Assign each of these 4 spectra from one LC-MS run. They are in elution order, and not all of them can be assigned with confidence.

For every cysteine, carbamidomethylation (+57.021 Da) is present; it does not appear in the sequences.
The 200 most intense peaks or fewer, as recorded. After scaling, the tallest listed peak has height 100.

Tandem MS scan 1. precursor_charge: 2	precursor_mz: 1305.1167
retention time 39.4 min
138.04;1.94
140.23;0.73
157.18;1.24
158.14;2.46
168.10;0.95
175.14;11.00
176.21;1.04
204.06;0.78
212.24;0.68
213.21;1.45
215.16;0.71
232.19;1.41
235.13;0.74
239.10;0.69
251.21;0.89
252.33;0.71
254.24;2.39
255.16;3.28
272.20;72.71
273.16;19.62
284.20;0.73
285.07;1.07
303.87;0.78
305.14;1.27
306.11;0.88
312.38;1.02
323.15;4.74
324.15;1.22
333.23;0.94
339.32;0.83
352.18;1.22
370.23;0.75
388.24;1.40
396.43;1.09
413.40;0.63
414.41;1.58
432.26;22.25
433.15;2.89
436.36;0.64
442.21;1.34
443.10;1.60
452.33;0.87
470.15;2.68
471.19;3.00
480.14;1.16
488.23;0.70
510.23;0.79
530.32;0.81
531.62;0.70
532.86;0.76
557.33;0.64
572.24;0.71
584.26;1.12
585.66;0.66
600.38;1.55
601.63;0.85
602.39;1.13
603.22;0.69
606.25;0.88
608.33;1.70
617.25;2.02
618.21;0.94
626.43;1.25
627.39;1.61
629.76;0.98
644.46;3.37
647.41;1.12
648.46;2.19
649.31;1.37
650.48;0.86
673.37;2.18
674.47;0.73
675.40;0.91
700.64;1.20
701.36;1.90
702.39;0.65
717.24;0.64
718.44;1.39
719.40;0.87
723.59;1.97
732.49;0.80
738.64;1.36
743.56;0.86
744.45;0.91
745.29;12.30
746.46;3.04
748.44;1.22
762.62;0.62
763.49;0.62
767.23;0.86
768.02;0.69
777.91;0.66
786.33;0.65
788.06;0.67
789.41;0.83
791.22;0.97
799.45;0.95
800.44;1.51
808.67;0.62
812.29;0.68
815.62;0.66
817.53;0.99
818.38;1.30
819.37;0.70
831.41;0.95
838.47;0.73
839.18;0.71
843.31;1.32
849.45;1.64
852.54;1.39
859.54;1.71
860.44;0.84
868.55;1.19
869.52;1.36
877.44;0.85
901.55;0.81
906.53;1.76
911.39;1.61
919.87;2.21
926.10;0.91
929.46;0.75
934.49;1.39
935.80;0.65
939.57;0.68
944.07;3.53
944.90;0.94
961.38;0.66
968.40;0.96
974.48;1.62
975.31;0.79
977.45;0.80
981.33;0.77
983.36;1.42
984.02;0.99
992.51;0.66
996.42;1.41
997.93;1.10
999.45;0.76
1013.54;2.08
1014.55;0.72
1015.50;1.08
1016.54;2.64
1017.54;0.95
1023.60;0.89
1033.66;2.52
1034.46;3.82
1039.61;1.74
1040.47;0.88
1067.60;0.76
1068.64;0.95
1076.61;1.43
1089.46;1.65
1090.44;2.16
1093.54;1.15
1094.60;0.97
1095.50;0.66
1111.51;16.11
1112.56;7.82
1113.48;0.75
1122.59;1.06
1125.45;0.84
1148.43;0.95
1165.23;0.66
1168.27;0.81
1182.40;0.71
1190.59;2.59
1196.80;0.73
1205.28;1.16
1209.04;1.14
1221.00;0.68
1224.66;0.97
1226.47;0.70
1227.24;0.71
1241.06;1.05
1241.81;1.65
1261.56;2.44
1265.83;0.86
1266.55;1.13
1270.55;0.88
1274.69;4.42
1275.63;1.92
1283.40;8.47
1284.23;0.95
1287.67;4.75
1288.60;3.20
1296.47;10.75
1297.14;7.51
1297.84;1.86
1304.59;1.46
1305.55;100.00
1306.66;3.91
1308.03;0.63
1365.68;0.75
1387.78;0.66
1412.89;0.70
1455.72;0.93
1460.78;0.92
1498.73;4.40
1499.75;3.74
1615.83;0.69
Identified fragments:
  175.14 y1
  432.26 y4
  644.46 y6
  906.53 y8
  1498.73 y14
  1190.59 y21(2+)
  608.33 b5
  745.29 b6
  859.54 b7
  1111.51 b9
  158.14 y1-NH3
  627.39 y6-NH3
  1296.47 precursor-H2O(2+)
  433.15 y4 13C
  746.46 b6 13C
  860.44 b7 13C
  1112.56 b9 13C
  1499.75 y14 13C
Assignment: KTHIQDNHDGTYTVAYVPDVTGR plus a sodium ion in place of a proton (+21.982 Da), site not determined 90%

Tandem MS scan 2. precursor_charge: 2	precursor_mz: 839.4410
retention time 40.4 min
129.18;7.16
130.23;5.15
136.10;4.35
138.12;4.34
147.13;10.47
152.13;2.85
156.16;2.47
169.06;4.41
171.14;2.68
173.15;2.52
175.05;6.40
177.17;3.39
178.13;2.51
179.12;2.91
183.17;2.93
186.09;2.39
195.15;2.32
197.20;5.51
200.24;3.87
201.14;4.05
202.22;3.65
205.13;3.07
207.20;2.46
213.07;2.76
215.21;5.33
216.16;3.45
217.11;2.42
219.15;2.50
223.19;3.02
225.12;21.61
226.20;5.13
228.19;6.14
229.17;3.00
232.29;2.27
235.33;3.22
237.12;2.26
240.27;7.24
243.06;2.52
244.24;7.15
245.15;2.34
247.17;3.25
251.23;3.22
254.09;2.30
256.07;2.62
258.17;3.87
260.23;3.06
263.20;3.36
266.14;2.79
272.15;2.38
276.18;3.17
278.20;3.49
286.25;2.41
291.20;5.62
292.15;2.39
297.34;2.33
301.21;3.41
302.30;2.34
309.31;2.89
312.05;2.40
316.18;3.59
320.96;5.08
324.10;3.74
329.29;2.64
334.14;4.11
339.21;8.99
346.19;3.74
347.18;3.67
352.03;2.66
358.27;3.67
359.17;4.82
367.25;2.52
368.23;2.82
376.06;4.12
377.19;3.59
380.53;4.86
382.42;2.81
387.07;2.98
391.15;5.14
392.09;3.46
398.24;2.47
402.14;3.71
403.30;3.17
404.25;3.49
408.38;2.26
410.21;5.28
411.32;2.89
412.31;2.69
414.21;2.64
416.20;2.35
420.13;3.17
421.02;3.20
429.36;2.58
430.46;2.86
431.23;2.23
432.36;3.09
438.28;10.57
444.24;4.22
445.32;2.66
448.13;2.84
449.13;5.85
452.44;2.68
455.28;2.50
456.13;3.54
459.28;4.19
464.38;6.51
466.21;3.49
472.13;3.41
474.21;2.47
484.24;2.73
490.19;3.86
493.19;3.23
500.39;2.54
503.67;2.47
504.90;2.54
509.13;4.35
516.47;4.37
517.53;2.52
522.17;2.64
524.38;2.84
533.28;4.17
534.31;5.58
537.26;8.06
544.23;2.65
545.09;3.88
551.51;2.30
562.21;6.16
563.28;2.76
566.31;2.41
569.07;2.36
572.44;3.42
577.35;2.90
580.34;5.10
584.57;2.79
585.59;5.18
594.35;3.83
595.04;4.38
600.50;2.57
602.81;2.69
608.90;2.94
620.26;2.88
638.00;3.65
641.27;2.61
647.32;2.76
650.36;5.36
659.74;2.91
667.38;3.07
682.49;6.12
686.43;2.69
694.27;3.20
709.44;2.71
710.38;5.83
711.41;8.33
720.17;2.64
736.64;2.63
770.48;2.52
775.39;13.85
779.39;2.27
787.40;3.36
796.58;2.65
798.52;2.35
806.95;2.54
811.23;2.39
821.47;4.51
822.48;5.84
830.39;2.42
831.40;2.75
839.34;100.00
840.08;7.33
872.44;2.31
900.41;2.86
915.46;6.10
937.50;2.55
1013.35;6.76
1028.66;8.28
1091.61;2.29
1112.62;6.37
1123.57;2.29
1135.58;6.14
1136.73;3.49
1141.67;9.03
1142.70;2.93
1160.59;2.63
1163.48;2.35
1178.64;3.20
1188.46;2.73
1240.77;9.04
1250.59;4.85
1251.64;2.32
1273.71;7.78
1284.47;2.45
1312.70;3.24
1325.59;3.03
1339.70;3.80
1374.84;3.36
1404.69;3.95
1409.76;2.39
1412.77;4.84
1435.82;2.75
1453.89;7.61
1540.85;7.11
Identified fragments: no assignments
Assignment: none found

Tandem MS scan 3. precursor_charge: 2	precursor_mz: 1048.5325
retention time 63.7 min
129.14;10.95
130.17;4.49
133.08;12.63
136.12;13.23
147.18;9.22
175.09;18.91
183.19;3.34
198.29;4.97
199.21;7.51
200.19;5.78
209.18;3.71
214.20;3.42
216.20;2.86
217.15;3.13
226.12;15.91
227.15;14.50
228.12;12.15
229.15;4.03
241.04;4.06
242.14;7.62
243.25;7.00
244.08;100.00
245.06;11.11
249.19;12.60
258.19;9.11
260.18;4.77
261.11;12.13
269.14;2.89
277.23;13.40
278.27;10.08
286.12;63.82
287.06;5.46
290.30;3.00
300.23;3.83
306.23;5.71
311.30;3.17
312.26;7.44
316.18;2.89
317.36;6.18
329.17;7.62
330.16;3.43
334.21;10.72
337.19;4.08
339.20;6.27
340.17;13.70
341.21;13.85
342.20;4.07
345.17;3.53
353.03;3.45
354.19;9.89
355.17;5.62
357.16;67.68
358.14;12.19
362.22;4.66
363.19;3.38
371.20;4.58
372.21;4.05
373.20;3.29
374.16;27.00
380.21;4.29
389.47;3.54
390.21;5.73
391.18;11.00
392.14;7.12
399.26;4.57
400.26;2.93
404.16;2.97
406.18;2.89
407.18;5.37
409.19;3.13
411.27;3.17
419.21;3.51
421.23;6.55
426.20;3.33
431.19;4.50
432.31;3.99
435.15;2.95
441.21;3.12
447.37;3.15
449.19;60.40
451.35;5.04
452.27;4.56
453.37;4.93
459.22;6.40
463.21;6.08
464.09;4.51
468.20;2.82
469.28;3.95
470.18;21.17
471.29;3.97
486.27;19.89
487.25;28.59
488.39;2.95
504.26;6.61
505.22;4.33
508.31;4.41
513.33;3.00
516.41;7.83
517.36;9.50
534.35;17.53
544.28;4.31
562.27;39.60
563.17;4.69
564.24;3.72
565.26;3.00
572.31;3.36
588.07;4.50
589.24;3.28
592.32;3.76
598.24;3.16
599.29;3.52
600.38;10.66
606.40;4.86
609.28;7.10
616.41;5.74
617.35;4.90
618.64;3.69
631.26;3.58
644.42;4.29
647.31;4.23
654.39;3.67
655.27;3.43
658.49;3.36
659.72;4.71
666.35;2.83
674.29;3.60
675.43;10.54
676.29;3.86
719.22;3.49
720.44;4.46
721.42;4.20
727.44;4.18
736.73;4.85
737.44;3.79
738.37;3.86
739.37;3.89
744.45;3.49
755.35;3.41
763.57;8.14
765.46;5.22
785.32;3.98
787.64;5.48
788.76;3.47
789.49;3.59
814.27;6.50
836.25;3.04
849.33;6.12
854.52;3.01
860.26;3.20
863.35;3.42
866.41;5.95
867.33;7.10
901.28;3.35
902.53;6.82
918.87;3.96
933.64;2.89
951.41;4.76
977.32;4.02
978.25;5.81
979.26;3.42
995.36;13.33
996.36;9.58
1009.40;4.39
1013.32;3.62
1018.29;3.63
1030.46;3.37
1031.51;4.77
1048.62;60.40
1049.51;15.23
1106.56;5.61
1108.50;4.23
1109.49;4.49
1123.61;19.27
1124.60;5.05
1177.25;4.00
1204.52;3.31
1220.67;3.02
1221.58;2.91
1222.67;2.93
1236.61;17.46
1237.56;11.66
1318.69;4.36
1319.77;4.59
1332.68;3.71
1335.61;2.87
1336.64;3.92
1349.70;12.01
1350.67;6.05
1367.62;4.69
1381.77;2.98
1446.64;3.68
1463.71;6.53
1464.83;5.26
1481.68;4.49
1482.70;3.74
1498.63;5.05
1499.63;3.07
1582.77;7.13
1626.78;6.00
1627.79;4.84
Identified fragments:
  147.18 y1
  261.11 y2
  486.27 y4
  866.41 y7
  995.36 y8
  1123.61 y9
  562.27 y9(2+)
  1236.61 y10
  1349.70 y11
  675.43 y11(2+)
  1463.71 y12
  1626.78 y13
  244.08 b2
  357.16 b3
  470.18 b4
  1381.77 b11
  129.14 y1-H2O
  371.20 y3-H2O
  468.20 y4-H2O
  849.33 y7-NH3
  1332.68 y11-NH3
  226.12 b2-H2O
  339.20 b3-H2O
  340.17 b3-NH3
  329.17 a3
  136.12 imm(Y)
  358.14 b3 13C
  471.29 b4 13C
  996.36 y8 13C
  1124.60 y9 13C
  1237.56 y10 13C
  1350.67 y11 13C
  1464.83 y12 13C
  1627.79 y13 13C
Assignment: DQLIYNLLKEEQTPQNK and a sodium ion in place of a proton (+21.982 Da), position not fixed by the fragments 90%

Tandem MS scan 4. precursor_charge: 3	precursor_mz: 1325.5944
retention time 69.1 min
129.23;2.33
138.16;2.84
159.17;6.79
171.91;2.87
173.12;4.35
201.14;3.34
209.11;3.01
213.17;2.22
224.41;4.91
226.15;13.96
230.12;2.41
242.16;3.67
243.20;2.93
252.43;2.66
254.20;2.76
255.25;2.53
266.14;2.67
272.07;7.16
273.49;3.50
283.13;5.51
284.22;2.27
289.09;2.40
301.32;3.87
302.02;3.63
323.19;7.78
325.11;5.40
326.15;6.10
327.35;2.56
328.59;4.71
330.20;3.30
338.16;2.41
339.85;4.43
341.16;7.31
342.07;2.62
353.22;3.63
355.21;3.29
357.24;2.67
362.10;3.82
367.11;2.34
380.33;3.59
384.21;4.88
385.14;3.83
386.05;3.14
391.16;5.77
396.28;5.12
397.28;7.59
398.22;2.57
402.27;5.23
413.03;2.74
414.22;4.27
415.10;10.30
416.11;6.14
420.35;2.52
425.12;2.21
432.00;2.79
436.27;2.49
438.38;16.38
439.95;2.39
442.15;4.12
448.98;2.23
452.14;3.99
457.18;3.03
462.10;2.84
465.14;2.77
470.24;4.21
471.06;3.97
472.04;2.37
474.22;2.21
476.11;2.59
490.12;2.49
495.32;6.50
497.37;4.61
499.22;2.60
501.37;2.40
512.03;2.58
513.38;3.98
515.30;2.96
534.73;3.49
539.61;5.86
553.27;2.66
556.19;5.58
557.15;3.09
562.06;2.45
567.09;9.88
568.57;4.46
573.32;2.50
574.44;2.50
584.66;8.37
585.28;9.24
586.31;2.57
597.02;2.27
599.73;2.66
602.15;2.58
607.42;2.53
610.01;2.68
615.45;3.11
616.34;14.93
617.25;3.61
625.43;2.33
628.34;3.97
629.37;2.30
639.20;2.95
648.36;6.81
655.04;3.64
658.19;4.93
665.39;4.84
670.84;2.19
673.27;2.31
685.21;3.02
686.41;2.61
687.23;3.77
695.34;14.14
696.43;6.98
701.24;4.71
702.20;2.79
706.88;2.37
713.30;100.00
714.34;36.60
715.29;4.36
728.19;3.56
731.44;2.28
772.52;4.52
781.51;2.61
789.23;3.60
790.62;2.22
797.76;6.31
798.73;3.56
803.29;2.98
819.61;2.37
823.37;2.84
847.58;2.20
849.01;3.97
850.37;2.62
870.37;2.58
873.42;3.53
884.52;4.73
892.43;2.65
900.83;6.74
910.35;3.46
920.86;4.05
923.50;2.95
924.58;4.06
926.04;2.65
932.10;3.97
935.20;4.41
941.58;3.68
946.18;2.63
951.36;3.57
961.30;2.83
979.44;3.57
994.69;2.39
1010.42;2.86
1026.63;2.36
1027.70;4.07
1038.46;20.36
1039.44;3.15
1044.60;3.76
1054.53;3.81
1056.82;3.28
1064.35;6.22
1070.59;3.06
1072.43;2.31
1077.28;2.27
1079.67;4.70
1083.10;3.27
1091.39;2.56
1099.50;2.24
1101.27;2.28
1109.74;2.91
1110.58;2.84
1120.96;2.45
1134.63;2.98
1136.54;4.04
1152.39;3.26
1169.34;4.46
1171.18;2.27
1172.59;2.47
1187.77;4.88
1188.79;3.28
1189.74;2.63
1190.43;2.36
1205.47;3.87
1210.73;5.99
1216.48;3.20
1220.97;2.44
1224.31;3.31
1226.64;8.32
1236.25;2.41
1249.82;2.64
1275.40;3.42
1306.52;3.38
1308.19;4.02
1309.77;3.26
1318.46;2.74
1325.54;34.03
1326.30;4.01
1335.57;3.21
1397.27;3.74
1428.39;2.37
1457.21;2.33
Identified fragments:
  391.16 y3
  616.34 y5
  713.30 y6
  1038.46 y9
  415.10 b4
  789.23 b7
  695.34 y6-H2O
  617.25 y5 13C
  696.43 y6-H2O 13C
  714.34 y6 13C
  1039.44 y9 13C
Assignment: DGQNWTSLYTHVDDCSLNEPGSTATWPLDPPKDEK picked at isotope +1 70%; alternatively DGQNWTSLYTHVDDCSLN(deam)EPGSTATWPLDPPKDEK 15%; alternatively something else 15%

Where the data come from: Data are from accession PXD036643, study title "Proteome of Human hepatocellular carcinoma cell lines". Organism: Homo sapiens. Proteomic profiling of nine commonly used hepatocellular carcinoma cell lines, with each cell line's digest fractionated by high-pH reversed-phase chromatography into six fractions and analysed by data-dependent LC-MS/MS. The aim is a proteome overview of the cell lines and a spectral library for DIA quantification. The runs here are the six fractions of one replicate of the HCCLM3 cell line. Sample details: run type: fraction series; strain: HCCLM3; material: cultured cells; health: hepatocellular carcinoma; medium: DMEM with 10% fetal bovine serum; extract: whole-cell lysate tryptic peptides, high-pH reversed-phase fractionated; fraction: 4. Protease for the digest: trypsin. Acquired on Q Exactive HF with HCD. MS2 resolution: low (0.5 m/z tolerance).